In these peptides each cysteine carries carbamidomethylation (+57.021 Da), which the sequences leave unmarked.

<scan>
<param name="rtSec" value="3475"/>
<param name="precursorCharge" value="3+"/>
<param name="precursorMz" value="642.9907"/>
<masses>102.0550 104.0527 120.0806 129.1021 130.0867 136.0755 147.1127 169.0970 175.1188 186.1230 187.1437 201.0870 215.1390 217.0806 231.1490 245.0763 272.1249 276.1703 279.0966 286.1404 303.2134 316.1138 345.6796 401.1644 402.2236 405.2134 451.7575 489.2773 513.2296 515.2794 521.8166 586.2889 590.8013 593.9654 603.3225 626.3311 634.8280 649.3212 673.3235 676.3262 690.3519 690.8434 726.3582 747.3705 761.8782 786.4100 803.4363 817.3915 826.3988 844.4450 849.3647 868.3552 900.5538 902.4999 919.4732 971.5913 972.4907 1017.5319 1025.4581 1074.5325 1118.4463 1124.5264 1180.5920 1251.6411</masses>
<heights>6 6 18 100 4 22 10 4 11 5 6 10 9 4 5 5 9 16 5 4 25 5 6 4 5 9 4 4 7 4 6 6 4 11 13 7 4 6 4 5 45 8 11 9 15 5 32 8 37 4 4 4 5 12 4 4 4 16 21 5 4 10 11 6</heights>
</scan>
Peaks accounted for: 690.3519 y6 | 826.3988 y15++ | 803.4363 y7 | 303.2134 y2 | 136.0755 imm(Y) | 1025.4581 b9 | 120.0806 imm(F) | 276.1703 b2 | 1017.5319 y9 | 761.8782 y14++ | 603.3225 y5 | 902.4999 y8 | 175.1188 y1 | 1180.5920 y10 | 593.9654 y16+++ | 726.3582 y13++ | 201.0870 internal EA | 1124.5264 b10 | 405.2134 b3 | 747.3705 b7 | 272.1249 internal EAA | 690.8434 y12++ | 817.3915 y15-H2O++ | 513.2296 b9++ | 102.0550 imm(E) | 586.2889 y5-NH3 | 345.6796 y6++ | 1251.6411 y11 | 676.3262 b6 | 279.0966 internal YD | 786.4100 y7-NH3 | 402.2236 y7++ | 590.8013 y10++ | 673.3235 y6-NH3 | 451.7575 y8++ | 401.1644 internal EAAE | 489.2773 y4
ID: FKEAAEAYDVLSNADKR (confidence 0.99)
PTMs: none | Formula: C84H131N23O29 | Bonds covered: 15 of 16 | Source protein: Chaperone protein DnaJ (dnaJ, A0A412XUR8) | Position in protein: 47-63 | Taxon: Bacteroides intestinalis | Precursor neutral mass: 1925.950 Da | Stretches of unproven order: A14-D15

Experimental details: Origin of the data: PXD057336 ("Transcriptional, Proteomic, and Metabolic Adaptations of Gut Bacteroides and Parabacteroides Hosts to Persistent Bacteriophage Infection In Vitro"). Digest: trypsin. Fragmentation by HCD; spectra measured on Orbitrap Exploris 480.